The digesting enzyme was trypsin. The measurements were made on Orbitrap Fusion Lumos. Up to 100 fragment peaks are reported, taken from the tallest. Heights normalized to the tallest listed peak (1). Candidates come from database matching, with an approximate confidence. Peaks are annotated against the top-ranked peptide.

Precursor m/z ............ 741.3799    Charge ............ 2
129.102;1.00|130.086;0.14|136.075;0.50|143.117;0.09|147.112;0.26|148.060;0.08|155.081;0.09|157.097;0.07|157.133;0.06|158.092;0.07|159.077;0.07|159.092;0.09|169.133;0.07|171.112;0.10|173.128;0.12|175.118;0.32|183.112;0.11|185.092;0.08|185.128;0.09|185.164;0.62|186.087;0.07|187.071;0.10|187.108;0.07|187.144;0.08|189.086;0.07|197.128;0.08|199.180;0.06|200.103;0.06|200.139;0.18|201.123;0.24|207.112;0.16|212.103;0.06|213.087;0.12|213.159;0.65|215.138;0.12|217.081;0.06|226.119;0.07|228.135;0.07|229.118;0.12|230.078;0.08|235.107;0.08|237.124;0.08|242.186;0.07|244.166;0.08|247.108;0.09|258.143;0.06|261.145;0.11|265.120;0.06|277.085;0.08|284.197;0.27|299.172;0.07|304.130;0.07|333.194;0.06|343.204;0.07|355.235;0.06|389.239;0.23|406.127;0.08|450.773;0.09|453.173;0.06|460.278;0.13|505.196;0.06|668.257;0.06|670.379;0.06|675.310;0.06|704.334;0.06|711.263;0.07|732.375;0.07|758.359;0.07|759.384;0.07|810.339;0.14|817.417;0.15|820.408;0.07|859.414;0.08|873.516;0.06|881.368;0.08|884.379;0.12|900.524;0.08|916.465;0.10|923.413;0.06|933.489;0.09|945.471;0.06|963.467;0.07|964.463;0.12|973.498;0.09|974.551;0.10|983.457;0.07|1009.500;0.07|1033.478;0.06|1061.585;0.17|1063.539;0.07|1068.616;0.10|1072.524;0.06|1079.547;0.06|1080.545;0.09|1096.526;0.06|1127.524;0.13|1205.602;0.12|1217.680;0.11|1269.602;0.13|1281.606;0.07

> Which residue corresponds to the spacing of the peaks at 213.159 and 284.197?
Delta = 71.038; match: alanine (A) (residue mass 71.037).

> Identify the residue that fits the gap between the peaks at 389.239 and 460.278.
Taking the difference yields 71.039, in agreement with alanine (A), residue mass 71.037.

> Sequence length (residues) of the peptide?
13 residues.

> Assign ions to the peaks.
136.075 → Imm-Y
148.060 → y1
185.164 → a2
213.159 → b2
261.145 → y2
284.197 → b3
355.235 → b4
389.239 → y3
406.127 → internal M[Oxidation]EE
460.278 → y4
505.196 → internal M[Oxidation]EEV
670.379 → y6-H2O
732.375 → p-H2O^2
817.417 → y7
859.414 → b8-CH4SO
923.413 → b8
964.463 → y8
1127.524 → y9
1205.602 → y11-CH4SO
1269.602 → y11

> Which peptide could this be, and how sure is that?
VLAAYM[Oxidation]EEVAKIE
Conf.: firm, 99%

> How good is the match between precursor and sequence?
The error is -2.1 ppm, given a calculated m/z of 741.3814.

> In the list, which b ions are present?
b2, b3, b4 and b8.